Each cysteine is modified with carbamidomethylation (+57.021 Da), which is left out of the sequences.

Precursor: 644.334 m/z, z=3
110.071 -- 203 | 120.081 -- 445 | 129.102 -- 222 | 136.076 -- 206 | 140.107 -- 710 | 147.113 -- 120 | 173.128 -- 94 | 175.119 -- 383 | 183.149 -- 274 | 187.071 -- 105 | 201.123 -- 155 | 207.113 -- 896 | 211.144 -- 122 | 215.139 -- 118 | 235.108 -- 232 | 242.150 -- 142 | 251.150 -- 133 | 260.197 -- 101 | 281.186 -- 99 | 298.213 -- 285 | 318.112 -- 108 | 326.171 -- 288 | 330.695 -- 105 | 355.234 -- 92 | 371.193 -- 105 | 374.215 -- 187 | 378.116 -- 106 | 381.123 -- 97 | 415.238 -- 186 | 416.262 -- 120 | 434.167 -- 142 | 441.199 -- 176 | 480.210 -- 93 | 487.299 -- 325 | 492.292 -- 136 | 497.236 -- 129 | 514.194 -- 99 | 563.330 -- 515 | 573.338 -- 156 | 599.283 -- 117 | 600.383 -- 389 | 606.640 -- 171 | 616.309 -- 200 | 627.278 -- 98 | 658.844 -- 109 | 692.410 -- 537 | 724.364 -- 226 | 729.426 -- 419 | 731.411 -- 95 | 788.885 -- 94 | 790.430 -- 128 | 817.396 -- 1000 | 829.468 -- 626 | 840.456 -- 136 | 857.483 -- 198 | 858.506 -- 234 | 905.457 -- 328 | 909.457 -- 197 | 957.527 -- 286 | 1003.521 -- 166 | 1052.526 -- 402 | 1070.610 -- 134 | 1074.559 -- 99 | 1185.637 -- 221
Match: LK(+56.03)GEMMDLQHGSLFLR [highly likely, 90%]
Chemical formula: C85H139N23O24S2
Monoisotopic mass: 1929.9805 Da
From protein: L-lactate dehydrogenase A chain (LDHA, P00338)
Protein positions: 58-73
Order not shown by the fragments: G11-L15
Explained peaks: imm(H) (110.07) | imm(F) (120.08) | y1 (175.12) | b2-NH3 (281.19) | b2 (298.21) | GEM internal (318.11) | b3 (355.23) | K(+56.03)GE internal (371.19) | MMD internal (378.12) | y7++ (415.24) | y15+++ (606.64) | y11++ (658.84) | y6 (692.41) | y12++ (724.36) | y13++ (788.89) | y14++ (817.40) | y7 (829.47) | y15++ (909.46) | y8 (957.53) | y9 (1070.61) | y10 (1185.64)

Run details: Species listed for the study: Escherichia coli and Homo sapiens. Recorded for this sample: strain: A549; material: cells; treatment: no fixation; dose: 1 mM labeling reagent; time: 30 min labeling; medium: Ham's F-12K with 10% FBS. Protein digestion was performed with trypsin. Peptides were fragmented with HCD and the spectra were recorded on Orbitrap Eclipse.